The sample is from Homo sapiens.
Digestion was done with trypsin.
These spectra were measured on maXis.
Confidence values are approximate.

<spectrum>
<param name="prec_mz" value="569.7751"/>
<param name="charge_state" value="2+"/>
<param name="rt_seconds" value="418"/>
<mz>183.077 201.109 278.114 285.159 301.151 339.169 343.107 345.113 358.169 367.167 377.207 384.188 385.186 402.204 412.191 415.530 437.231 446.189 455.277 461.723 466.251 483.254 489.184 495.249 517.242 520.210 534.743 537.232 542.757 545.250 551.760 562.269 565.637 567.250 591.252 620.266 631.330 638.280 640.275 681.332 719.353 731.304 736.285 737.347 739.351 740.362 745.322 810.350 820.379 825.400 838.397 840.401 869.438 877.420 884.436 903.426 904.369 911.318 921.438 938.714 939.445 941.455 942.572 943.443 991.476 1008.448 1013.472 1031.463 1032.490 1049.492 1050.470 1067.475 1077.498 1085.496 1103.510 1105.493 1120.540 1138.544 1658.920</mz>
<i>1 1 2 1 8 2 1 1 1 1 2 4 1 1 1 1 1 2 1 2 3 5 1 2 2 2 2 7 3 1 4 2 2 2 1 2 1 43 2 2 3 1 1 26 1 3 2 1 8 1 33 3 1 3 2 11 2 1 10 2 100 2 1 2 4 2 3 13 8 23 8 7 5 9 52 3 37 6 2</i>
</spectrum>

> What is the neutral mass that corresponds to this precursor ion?
That works out to 1137.536 Da: (m/z − 1.00728) × 2.

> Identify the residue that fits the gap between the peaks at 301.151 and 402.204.
The residue matching the gap of 101.053 is threonine (T), residue mass 101.048.

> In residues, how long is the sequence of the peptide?
10 residues in total.

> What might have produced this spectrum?
AQTTVTC(cam)TEK
Est. probability: 99%
Other candidates: none close

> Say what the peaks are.
377.21 (y3); 537.23 (y4); 638.28 (y5); 737.35 (y6); 838.40 (y7); 939.45 (y8); 301.15 (b3); 402.20 (b4); 520.21 (y4-NH3); 620.27 (y5-H2O); 820.38 (y7-H2O); 921.44 (y8-H2O); 1049.49 (y9-H2O); 1050.47 (y9-NH3); 183.08 (b2-NH3); 384.19 (b4-H2O); 483.25 (b5-H2O); 745.32 (b7-NH3); 1138.54 (precursor)

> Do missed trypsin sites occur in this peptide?
Missed cleavages: none.

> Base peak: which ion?
m/z 939.445 is due to y8, that is, the last 8 residues (TTVTCTEK), charge 1+.

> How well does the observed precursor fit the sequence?
Referenced to the computed m/z of 569.7741, the error is +1.8 ppm.

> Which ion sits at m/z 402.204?
m/z 402.204, ion b4, the first 4 residues (AQTT), charge 1+.